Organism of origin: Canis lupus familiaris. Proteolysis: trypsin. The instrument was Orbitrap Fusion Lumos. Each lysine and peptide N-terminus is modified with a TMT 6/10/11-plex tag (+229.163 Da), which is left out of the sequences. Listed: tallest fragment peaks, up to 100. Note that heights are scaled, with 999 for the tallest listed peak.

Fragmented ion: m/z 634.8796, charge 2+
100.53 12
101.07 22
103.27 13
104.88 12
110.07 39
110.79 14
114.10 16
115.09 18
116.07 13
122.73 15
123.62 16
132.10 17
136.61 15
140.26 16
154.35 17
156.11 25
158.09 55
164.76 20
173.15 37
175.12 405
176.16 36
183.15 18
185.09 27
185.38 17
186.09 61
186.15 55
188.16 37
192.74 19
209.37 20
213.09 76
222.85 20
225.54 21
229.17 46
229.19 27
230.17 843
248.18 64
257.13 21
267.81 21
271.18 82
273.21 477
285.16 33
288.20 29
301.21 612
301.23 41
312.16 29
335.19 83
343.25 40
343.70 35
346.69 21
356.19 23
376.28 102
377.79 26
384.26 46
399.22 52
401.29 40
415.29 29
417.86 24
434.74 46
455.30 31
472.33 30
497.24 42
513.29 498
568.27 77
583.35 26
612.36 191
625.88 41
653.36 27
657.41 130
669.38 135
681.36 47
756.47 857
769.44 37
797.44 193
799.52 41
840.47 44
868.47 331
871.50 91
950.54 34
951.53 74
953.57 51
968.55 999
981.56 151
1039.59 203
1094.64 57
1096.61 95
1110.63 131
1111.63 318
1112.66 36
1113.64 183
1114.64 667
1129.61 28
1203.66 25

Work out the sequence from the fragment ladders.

Charge 2+ and m/z 634.8796 put the neutral mass of the precursor at 1267.745 Da.

Series: y; read from: C-terminus; start: water plus a proton (19.018):
y1 175.12: +156.10 = R
y2 288.20: +113.08 = L/I
y3 401.29: +113.09 = L/I
y4 472.33: +71.04 = A
y6 657.41: +185.08 = possibly A + N, or G + Q
y7 756.47: +99.06 = V
y8 871.50: +115.03 = D
y9 968.55: +97.05 = P
Spacing between the final y ion and MH+: 300.20 = A with the terminal +229.16

The b-ion series, read from the N-terminus, with a start of 1.007 (one proton):
b1 301.21: +300.20 = A with the terminal +229.16
b3 513.29: +212.08 = possibly D + P
b4 612.36: +99.07 = V
b5 669.38: +57.02 = G
b6 797.44: +128.06 = Q
b7 868.47: +71.03 = A
b8 981.56: +113.09 = L/I
b9 1094.64: +113.08 = L/I
The last b ion falls 156.10 short of MH+ minus water, which corresponds to R

The matched sequence, APDVGQALLR, has a theoretical mass of 1267.745 Da. Caveat: nothing in these steps tells L from I.

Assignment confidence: secure
What each peak is: immonium Q (101.07) | y1-NH3 (158.09) | y1 (175.12) | internal-PD-CO (185.09) | internal-GQ (186.09) | internal-PD (213.09) | intact tag (230.17) | internal-GQA (257.13) | y2-NH3 (271.18) | a1 (273.21) | internal-VGQ (285.16) | y2 (288.20) | b1 (301.21) | internal-PDV (312.16) | internal-VGQA (356.19) | y3-NH3 (384.26) | y3 (401.29) | y4-NH3 (455.30) | y4 (472.33) | internal-PDVGQ (497.24) | b3 (513.29) | internal-PDVGQA (568.27) | b4 (612.36) | parent-H2O(2+) (625.88) | y6 (657.41) | b5 (669.38) | y7 (756.47) | a6 (769.44) | b6 (797.44) | a7 (840.47) | b7 (868.47) | y8 (871.50) | y9-H2O (950.54) | y9-NH3 (951.53) | a8 (953.57) | y9 (968.55) | b8 (981.56) | b9 (1094.64)